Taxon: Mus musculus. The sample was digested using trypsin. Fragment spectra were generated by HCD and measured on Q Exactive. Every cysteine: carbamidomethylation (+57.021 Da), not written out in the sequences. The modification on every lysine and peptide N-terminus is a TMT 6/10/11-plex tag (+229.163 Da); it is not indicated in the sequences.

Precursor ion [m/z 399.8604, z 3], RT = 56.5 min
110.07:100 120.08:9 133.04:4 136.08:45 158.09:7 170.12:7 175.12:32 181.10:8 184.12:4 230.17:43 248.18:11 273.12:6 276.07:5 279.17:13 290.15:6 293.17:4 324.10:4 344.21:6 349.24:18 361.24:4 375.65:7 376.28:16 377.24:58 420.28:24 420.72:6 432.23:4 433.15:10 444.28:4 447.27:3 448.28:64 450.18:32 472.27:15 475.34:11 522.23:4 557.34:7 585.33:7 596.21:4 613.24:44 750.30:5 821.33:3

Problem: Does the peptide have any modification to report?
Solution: No reportable modification.

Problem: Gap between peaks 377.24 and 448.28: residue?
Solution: The step is 71.04; alanine (A) has residue mass 71.04 and matches it.

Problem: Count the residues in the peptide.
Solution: Peptide length = 7 residues.

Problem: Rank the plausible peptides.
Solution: FAHYCDR
How sure: very strong

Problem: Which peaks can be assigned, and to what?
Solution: {"Imm-H": 110.07, "b2": 448.28, "b1": 377.24, "Imm-Y": 136.08, "y4": 613.24, "tag ion": 230.17, "y1": 175.12, "y3": 450.18, "a2": 420.28, "a1": 349.24, "y3-NH3": 433.15, "Imm-F": 120.08, "b3": 585.33, "a3": 557.34, "y5++": 375.65, "y1-NH3": 158.09, "y2": 290.15, "y2-NH3": 273.12, "y5": 750.30, "CD internal": 276.07, "b3++": 293.17, "Imm-C(cam)": 133.04, "y4-NH3": 596.21, "YC internal": 324.10, "y6": 821.33}

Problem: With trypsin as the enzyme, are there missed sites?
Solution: No site was missed.

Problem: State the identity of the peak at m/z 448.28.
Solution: The annotation at m/z 448.28 is b2, which stands for the first 2 residues (FA), charge 1+.

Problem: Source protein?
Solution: Histone-lysine N-methyltransferase Smyd1 (Smyd1, P97443), residues 70 to 76.

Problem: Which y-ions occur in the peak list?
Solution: y1, y2, y3, y4, y5 and y6.